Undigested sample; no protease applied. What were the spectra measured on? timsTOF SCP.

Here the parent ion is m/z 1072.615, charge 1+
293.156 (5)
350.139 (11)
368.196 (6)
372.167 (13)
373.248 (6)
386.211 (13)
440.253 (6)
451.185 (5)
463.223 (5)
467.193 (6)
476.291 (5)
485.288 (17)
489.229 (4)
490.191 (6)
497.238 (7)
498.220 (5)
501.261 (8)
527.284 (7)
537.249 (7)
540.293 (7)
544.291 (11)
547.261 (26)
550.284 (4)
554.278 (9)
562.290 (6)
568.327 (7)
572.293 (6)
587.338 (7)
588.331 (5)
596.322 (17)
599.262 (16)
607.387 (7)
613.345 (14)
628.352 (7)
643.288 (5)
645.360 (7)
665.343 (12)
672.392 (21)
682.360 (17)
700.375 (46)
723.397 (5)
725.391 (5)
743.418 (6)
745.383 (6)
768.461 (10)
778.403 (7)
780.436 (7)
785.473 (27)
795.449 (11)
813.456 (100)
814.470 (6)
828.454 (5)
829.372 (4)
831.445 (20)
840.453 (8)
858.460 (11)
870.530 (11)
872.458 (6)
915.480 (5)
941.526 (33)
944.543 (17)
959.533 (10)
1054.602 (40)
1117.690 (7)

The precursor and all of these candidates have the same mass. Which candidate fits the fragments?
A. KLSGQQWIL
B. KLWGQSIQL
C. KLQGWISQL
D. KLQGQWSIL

Answer: B (KLWGQSIQL). Count the b and y ions that match: 4 for A, 10 for B, 5 for C and 4 for D.

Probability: 99%
Peaks accounted for: {"373.248": "y3", "588.331": "y5", "645.360": "y6", "831.445": "y7", "944.543": "y8", "485.288": "b4", "613.345": "b5", "700.375": "b6", "813.456": "b7", "941.526": "b8", "628.352": "y6-NH3", "596.322": "b5-NH3", "682.360": "b6-H2O", "795.449": "b7-H2O", "672.392": "a6", "785.473": "a7", "1054.602": "precursor-H2O", "372.167": "int WGQ", "386.211": "int GQSI", "814.470": "b7 isotope"}